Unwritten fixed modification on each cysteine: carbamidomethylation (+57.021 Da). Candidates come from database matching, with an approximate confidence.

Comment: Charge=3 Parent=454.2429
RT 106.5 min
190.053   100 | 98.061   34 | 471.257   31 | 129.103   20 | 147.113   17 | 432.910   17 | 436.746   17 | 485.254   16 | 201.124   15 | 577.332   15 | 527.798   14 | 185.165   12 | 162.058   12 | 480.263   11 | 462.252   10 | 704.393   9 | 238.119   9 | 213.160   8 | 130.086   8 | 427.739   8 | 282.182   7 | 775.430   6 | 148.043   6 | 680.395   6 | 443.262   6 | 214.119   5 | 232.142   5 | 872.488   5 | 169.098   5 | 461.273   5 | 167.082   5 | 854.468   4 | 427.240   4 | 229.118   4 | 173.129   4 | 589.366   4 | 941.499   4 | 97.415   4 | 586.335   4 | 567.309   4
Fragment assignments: [(147.11, "y1 +K"), (461.27, "y4 +TNV"), (589.37, "y5 +K"), (704.39, "y6 +D"), (775.43, "y7 +A"), (872.49, "y8 +P"), (436.75, "y8^2"), (480.26, "y9^2 +S"), (586.34, "y11^2 +VL"), (190.05, "b1 +(ac)-M(ox)"), (129.10, "y1-18"), (130.09, "y1-17"), (443.26, "y4-18"), (854.47, "y8-18"), (427.74, "y8-18^2"), (941.50, "y9-18"), (471.26, "y9-18^2"), (527.80, "y10-18^2"), (577.33, "y11-18^2"), (162.06, "a1"), (432.91, "p-64^3"), (169.10, "internal-PA"), (173.13, "internal-LS-28"), (185.17, "internal-VL-28"), (201.12, "internal-LS"), (213.16, "internal-VL"), (214.12, "internal-NV")]
Proposed sequence: (ac)-M(ox)VLSPADKTNVK, probability 0.99
Modified residues: acetylation on the N-terminus and oxidation on M1 | Chemical formula: C58H101N15O20S | Precursor mass error: +0.1 ppm | Matched intensity: 76% | Cleavages seen: 8 of 11 | Observed mass: 1359.707 Da

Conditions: The origin of the sample is Homo sapiens. Conditions of this sample: material: cord blood-derived erythroid cells; fraction: SCX fraction 1; method: Q Exactive, label-free. Enzyme: trypsin. Spectra were acquired by HCD fragmentation.